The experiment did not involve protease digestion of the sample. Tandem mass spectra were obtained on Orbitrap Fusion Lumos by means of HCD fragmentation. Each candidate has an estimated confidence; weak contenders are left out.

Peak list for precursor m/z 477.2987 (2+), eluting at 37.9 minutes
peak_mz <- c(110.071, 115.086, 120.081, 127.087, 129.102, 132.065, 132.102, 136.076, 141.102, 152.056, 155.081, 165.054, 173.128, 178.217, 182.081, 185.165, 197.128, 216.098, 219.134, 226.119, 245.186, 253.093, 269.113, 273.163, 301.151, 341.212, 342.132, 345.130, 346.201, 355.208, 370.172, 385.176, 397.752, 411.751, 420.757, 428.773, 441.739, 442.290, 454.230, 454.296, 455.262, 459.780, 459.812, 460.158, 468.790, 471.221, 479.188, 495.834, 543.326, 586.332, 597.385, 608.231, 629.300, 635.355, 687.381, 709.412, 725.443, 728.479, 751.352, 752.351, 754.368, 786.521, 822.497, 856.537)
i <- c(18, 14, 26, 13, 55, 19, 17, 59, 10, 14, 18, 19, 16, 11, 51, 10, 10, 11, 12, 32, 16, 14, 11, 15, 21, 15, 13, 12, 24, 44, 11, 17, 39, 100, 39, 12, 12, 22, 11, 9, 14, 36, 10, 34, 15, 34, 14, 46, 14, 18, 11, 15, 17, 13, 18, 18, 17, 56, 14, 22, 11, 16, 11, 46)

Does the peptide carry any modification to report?
No.

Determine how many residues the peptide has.
Residues: 8.

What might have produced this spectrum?
PQQRKALL (very likely)

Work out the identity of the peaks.
y(1) 132.102
y(2) 245.186
y(6) 728.479
y(7) 856.537
y(7)^2 428.773
b(2) 226.119
b(6) 709.412
b(6)^2 355.208
b(7) 822.497
b(7)^2 411.751
b(6)-H2O^2 346.201
precursor-NH3^2 468.790

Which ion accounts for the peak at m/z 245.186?
Peak at m/z 245.186, assigned y(2): the last 2 residues (LL), charge 1+.

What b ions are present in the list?
b2, b6 and b7.